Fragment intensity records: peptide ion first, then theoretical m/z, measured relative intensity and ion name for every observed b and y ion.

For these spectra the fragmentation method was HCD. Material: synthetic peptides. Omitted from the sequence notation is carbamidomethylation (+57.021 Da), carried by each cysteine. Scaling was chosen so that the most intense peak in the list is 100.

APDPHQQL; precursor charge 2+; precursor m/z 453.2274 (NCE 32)
moz:622.3307, i:100, label:y5
moz:417.7089, i:84, label:y7^2+
moz:525.2780, i:30, label:y4
moz:169.0972, i:19, label:b2
moz:284.1241, i:17, label:b3
moz:737.3577, i:14, label:y6
moz:388.2191, i:12, label:y3
moz:132.1019, i:9, label:y1
moz:834.4105, i:9, label:y7
moz:518.2358, i:8, label:b5
moz:646.2944, i:8, label:b6
moz:260.1605, i:7, label:y2
moz:387.6801, i:7, label:b7^2+
moz:323.6508, i:3, label:b6^2+
moz:774.3529, i:3, label:b7

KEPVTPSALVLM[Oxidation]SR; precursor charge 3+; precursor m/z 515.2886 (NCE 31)
moz:522.2704, i:100, label:y4
moz:621.3389, i:81, label:y5
moz:810.4356, i:65, label:b8
moz:923.5197, i:39, label:b9
moz:555.3137, i:31, label:b5
moz:409.1864, i:28, label:y3
moz:734.4229, i:27, label:y6
moz:739.3985, i:12, label:b7
moz:805.4600, i:12, label:y7
moz:892.4921, i:12, label:y8
moz:454.2660, i:11, label:b4
moz:311.1731, i:10, label:y5^2+
moz:495.2761, i:10, label:y9^2+
moz:262.1510, i:8, label:y2
moz:1022.5881, i:8, label:b10
moz:261.6389, i:7, label:y4^2+
moz:175.1190, i:6, label:y1
moz:462.2635, i:6, label:b9^2+
moz:405.7214, i:3, label:b8^2+
moz:989.5448, i:3, label:y9
moz:258.1448, i:2, label:b2
moz:367.7151, i:2, label:y6^2+
moz:545.7999, i:2, label:y10^2+

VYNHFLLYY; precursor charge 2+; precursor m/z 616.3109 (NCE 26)
moz:887.4774, i:100, label:b7
moz:345.1445, i:53, label:y2
moz:182.0812, i:50, label:y1
moz:1050.5408, i:42, label:b8
moz:774.3933, i:35, label:b6
moz:661.3093, i:11, label:b5
moz:444.2423, i:3, label:b7^2+
moz:525.7740, i:3, label:b8^2+
moz:263.1390, i:2, label:b2
moz:387.7003, i:2, label:b6^2+
moz:458.2286, i:2, label:y3
moz:514.2408, i:2, label:b4
moz:969.4828, i:2, label:y7
moz:1132.5463, i:2, label:y8

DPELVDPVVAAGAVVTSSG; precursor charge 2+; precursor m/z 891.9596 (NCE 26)
moz:554.2820, i:100, label:b5
moz:455.2137, i:73, label:b4
moz:342.1296, i:65, label:b3
moz:1234.6313, i:63, label:b13
moz:964.4986, i:57, label:b9
moz:669.3090, i:55, label:b6
moz:351.1510, i:37, label:y4
moz:450.2195, i:33, label:y5
moz:1035.5356, i:33, label:b10
moz:1333.6998, i:33, label:b14
moz:1106.5729, i:27, label:b11
moz:250.1034, i:20, label:y3
moz:819.4207, i:16, label:y10
moz:1432.7682, i:16, label:b15
moz:163.0713, i:14, label:y2
moz:1163.5942, i:14, label:b12
moz:748.3835, i:12, label:y9
moz:213.0870, i:8, label:b2
moz:549.2878, i:8, label:y6
moz:677.3464, i:8, label:y8
moz:1114.6102, i:8, label:y13
moz:1229.6372, i:8, label:y14